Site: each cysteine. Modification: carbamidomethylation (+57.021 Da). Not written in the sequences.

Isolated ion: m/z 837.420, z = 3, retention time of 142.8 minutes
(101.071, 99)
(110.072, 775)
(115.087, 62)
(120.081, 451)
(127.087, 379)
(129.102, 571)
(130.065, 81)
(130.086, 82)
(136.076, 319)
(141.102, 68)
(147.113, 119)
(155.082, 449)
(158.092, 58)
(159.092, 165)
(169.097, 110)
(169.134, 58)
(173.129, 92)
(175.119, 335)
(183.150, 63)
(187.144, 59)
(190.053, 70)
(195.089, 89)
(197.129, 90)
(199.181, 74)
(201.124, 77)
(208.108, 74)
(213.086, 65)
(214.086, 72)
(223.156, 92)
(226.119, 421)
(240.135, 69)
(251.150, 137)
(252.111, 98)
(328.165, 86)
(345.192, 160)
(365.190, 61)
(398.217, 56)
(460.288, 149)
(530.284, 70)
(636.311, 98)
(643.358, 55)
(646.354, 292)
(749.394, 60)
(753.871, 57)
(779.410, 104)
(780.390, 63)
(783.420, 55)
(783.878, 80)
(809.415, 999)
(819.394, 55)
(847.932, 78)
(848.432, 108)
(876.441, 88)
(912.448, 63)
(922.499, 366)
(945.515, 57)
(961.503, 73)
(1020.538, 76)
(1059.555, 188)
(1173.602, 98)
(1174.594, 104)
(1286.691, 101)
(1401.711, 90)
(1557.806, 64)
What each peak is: 175.119 y1 +R | 460.288 y4 +TLA | 646.354 y6 +GE | 809.415 y7 +Y | 922.499 y8 +I | 1059.555 y9 +H | 530.284 y9 2+ | 1173.602 y10 +N | 1286.691 y11 +L | 1401.711 y12 +D | 1557.806 y14 +GV | 779.410 y14 2+ | 847.932 y15 2+ +H | 876.441 y16 2+ +G | 961.503 y18 2+ +GL | 155.082 b2 +GP | 226.119 b3 +A | 158.092 y1-NH3 | 208.108 b3-H2O | 127.087 a2 | 141.102 internal-PA-CO | 169.097 internal-PA | 195.089 internal-GH | 223.156 internal-HI-CO | 251.150 internal-HI | 252.111 internal-NH | 110.072 immonium H | 120.081 immonium F | 136.076 immonium Y | 848.432 y15 2+ M+1
Matches:
- GPAFTN(deam)GLGHGVDLNHIYGETLAR - firm
Chemical formula: C111H168N32O35
Calculated mass: 2509.2350 Da
Matched intensity: 68%
Measured neutral mass: 2509.238 Da
Residues whose order the peaks leave open: G1-P2, F4-N6, G7-L8, G11-V12, G19-E20, T21-A23

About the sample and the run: Taxon: Homo sapiens. The sample: material: primary fibroblasts; treatment: interleukin 1-beta; extract: cytoplasmic fraction; method: Q Exactive, data-dependent, label-free. Protease for the digest: trypsin. Fragmentation mode: HCD.